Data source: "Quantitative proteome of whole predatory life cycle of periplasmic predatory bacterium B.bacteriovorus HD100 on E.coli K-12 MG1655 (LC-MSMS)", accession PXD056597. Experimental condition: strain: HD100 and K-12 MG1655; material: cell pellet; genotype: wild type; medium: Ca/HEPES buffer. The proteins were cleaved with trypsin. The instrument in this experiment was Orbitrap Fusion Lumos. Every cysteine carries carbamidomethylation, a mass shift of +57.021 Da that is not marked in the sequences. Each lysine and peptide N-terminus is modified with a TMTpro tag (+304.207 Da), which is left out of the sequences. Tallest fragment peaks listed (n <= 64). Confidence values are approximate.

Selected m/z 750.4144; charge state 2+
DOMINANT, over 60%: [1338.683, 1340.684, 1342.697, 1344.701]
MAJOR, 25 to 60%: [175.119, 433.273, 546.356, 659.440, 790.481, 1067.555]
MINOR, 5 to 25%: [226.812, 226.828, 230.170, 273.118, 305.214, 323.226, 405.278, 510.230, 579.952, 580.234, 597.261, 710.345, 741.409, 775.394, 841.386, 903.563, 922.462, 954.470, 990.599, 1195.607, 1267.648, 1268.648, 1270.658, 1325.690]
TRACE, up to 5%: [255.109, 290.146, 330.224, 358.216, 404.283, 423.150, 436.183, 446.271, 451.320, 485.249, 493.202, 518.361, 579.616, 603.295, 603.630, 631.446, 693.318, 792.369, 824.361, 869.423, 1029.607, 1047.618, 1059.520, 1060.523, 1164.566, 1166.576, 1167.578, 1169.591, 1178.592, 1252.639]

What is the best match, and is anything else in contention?
QLLMISGYDR, probability 0.99

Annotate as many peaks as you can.
175.119 -> y1, 273.118 -> y2-NH3, 290.146 -> y2, 305.214 -> intact tag, 358.216 -> int. LLM, 405.278 -> a1, 423.150 -> int. SGYD, 433.273 -> b1, 436.183 -> y3-NH3, 493.202 -> y4-NH3, 510.230 -> y4, 518.361 -> a2, 546.356 -> b2, 580.234 -> y5-NH3, 597.261 -> y5, 631.446 -> a3, 659.440 -> b3, 693.318 -> y6-NH3, 710.345 -> y6, 741.409 -> precursor-H2O++, 790.481 -> b4, 824.361 -> y7-NH3, 841.386 -> y7, 903.563 -> b5, 954.470 -> y8, 990.599 -> b6, 1029.607 -> b7-H2O, 1047.618 -> b7, 1067.555 -> y9

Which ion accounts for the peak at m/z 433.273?
The annotation at m/z 433.273 is b1, which stands for the first residue (Q), charge 1+.

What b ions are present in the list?
b1, b2, b3, b4, b5, b6 and b7.